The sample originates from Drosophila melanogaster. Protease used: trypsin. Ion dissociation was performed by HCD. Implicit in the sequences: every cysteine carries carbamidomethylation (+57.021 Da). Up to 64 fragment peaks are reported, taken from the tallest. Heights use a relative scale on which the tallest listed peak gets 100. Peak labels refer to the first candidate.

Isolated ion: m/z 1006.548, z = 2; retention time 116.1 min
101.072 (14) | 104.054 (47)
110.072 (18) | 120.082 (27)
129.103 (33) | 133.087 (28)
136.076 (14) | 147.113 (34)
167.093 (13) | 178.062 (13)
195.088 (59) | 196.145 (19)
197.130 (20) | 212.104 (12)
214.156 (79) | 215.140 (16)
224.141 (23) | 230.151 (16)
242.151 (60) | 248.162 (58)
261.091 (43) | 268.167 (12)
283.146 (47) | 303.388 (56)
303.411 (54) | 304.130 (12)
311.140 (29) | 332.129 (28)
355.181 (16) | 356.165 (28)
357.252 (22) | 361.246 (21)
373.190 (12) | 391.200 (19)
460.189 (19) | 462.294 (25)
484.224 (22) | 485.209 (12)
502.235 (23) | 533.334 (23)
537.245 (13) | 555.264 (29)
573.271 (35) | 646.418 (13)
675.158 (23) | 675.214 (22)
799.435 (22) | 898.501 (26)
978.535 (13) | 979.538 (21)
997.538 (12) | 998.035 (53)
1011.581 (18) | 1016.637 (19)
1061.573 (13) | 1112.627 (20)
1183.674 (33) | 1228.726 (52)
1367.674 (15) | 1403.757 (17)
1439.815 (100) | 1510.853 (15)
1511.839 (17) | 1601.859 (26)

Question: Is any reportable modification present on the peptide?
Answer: Negative.

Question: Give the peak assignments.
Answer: y1 = 147.11, y2 = 248.16, y3 = 361.25, y4 = 462.29, y5 = 533.33, y6 = 646.42, y9 = 1016.64, y11 = 1228.73, y13 = 1439.82, y14 = 1510.85, b2 = 242.15, b3 = 373.19, b4 = 502.24, b5 = 573.27, y1-H2O = 129.10, y2-H2O = 230.15, b2-H2O = 224.14, b3-H2O = 355.18, b3-NH3 = 356.17, b4-H2O = 484.22, b4-NH3 = 485.21, b5-H2O = 555.26, a1 = 101.07, a2 = 214.16, parent-H2O²⁺ = 997.54, parent-NH3²⁺ = 998.04, internal TI-H2O = 197.13, internal PN = 212.10, internal TI = 215.14, internal ME = 261.09, internal MEA = 332.13, Imm-M = 104.05

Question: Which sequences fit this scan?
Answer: QIMEAPNPDKELLATITK - near certain

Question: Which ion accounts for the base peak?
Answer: At m/z 1439.815: y13, corresponding to the last 13 residues (PNPDKELLATITK), charge 1+.